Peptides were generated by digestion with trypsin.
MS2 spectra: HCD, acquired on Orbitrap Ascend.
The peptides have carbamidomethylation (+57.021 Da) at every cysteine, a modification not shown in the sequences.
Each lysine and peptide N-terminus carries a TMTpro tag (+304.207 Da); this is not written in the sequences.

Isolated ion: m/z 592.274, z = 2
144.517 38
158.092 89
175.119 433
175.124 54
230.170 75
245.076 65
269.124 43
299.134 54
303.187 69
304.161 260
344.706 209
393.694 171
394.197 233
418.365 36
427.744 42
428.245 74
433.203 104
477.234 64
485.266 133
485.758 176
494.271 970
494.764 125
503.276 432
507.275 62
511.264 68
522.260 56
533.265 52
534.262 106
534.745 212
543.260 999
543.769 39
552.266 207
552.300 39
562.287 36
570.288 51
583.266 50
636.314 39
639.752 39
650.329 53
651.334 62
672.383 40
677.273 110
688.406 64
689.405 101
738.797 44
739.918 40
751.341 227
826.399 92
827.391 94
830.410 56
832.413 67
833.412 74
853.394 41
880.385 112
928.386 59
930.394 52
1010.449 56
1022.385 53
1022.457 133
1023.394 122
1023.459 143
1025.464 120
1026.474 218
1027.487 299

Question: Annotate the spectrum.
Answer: y1-NH3 at 158.092, y1 at 175.119, y2 at 304.161, y3 at 433.203, b2 at 507.275, parent-H2O 2+ at 583.266, b3 at 636.314, y5 at 677.273, b4 at 751.341, b5 at 880.385

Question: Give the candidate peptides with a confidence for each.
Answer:
* SDEDEER [good]

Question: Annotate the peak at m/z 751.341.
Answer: m/z 751.341, ion b4, the first 4 residues (SDED), charge 1+.

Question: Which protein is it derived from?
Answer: Peptidyl-prolyl cis-trans isomerase FKBP10 (FKBP10, Q96AY3), residues 571 to 577.